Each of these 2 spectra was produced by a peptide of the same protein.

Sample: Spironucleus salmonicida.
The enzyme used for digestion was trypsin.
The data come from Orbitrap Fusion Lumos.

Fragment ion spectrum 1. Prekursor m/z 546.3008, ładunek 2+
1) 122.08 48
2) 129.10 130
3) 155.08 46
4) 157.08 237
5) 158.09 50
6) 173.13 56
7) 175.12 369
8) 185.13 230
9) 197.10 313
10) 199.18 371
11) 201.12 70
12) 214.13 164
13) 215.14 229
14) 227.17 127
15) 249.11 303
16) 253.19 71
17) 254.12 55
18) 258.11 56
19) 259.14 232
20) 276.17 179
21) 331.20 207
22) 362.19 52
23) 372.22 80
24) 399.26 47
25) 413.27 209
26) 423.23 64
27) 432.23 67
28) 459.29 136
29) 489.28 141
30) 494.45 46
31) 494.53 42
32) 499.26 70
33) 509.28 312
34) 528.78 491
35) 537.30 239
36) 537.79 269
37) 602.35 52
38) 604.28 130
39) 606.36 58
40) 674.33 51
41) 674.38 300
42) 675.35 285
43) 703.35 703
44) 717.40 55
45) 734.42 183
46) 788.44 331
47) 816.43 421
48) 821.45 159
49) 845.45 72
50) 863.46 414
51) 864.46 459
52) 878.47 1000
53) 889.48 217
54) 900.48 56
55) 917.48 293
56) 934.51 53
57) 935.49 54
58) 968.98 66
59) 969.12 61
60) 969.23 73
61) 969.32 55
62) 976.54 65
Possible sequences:
1. GRGFEGVITR - 99%
Matched peaks:
ion	m/z
y1-NH3	158.09
y1	175.12
b2-NH3	197.10
b2	214.13
int. IT	215.14
b3-NH3	254.12
y2-NH3	259.14
y2	276.17
y3-NH3	372.22
y9-NH3²⁺	509.28
precursor-H2O²⁺	537.30
precursor-NH3²⁺	537.79
b6	604.28
y6	674.38
b7	703.35
a8	788.44
b8	816.43
y7	821.45
y8	878.47
a9	889.48
b9	917.48
Probably mixed in: LLEQFKPSK, charge 2, m/z 545.32; its peaks: b2 227.17, y3 331.20, y4 459.29, y5 606.36, y6 734.42, y7 863.46, y8 976.54

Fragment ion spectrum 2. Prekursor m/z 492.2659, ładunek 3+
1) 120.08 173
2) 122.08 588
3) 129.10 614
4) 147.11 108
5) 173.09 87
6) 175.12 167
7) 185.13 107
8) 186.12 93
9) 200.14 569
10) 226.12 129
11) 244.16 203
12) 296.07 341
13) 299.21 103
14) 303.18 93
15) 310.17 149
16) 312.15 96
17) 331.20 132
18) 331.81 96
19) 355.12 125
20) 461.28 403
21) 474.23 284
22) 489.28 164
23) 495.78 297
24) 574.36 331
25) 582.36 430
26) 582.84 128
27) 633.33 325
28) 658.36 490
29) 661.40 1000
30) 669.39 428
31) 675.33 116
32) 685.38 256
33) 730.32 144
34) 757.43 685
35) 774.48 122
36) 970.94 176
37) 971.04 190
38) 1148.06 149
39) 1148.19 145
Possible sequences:
1. QDQIDTISITKGR - 99%
Matched peaks:
ion	m/z
y1	175.12
y6²⁺	331.20
b3-NH3	355.12
y4	461.28
y9²⁺	495.78
y5	574.36
y6	661.40
y7	774.48

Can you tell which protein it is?
Ribosomal protein L3 (SS50377_14282, V6LM36).

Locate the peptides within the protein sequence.
QDQIDTISITKGR (211-223), GRGFEGVITR (222-231).

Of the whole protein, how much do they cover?
Coverage by residue: 21 of 383 (5%).